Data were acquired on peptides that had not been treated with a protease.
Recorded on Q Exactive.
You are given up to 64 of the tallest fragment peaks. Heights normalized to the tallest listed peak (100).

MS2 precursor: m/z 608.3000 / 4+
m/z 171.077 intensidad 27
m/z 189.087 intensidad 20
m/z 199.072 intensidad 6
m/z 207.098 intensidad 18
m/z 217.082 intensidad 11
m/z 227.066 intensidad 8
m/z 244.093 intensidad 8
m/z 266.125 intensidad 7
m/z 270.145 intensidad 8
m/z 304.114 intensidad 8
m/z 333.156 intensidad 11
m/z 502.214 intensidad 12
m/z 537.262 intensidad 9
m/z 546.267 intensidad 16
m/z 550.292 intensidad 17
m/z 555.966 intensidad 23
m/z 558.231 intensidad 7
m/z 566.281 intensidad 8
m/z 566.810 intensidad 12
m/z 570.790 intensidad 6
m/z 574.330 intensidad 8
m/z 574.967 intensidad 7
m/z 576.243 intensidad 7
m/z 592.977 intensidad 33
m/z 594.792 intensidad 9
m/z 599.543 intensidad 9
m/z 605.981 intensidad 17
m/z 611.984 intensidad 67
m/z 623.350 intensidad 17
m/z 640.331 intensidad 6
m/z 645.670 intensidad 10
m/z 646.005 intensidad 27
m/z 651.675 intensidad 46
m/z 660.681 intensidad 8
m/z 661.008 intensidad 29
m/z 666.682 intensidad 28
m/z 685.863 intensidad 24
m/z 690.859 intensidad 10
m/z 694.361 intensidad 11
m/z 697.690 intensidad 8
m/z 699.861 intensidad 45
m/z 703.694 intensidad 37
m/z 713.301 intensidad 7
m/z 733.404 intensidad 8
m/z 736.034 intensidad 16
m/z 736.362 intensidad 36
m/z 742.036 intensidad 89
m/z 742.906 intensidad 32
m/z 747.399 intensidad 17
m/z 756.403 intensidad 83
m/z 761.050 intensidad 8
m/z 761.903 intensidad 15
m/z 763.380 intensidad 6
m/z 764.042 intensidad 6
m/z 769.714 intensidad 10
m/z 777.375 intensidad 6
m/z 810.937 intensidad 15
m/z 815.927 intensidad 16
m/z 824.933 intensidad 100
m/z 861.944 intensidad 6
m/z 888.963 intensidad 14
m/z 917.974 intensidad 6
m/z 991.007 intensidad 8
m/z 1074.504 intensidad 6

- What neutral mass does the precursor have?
  The value is 2429.171 Da, the product of (m/z − 1.00728) and 4.

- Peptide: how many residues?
  Peptide length = 20 residues.

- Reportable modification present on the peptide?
  Nope.

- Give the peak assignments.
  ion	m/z
b13++	824.933
b18+++	742.036
b12++	756.403
b15+++	611.984
b11++	699.861
b17+++	703.694
b14+++	592.977
b16+++	661.008
y2-H2O	189.087
y2	207.098
b12-H2O++	747.399
b13+++	550.292
b8++	546.267
b13-H2O++	815.927
b14++	888.963
b4	502.214
int(QGF)	333.156
int(DT)	217.082
b11-H2O++	690.859
b8-H2O++	537.262
b9++	594.792
int(QD)	244.093
b16++	991.007
y3-H2O	304.114
int(HQ)	266.125
b8-NH3	1074.504
int(DT-H2O)	199.072

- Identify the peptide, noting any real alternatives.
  {"EKEDRRYNPPIIHQGFQDTS": 0.99}

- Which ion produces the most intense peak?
  It is b13++ at m/z 824.933: the first 13 residues (EKEDRRYNPPIIH), charge 2+.